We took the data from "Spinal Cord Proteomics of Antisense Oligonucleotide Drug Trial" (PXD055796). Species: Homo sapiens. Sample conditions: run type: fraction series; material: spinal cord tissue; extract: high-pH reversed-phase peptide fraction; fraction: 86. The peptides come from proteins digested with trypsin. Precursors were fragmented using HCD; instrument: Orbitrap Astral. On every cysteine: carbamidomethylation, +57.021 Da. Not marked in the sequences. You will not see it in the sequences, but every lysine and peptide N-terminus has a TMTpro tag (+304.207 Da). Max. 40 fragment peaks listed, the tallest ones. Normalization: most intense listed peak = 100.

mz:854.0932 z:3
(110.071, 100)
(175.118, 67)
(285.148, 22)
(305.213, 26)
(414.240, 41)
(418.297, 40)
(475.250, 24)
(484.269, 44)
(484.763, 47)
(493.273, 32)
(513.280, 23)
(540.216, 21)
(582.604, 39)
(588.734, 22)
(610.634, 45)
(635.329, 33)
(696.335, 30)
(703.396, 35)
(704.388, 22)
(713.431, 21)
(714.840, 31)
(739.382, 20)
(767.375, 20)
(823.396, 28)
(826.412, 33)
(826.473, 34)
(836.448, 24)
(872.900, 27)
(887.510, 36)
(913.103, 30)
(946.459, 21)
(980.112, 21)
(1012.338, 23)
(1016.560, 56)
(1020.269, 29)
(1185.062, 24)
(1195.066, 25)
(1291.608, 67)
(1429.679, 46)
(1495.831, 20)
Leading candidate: IGTHNGTFHCDEALACALLR
Confidence: 0.99
Monoisotopic mass: 2559.2647 Da
Explained intensity: 57%
Cleavages seen: 12 of 19
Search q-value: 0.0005
Organism: Homo sapiens
Neutral mass: 2559.258 Da
Order not fixed by the main ion series: G2-H4, G6-T7, A15-L19
Annotation: 175.118 = y1+; 703.396 = y6+; 887.510 = y8+; 1016.560 = y9+; 1291.608 = y11+; 714.840 = y12++; 418.297 = b1+; 713.431 = b4+; 414.240 = b5++; 493.273 = b7++; 635.329 = b9++; 1429.679 = b10+; 872.900 = b13++; 484.269 = b7-H2O++; 484.763 = b7-NH3++; 1185.062 = b19-NH3++; 110.071 = immonium H; 305.213 = intact tag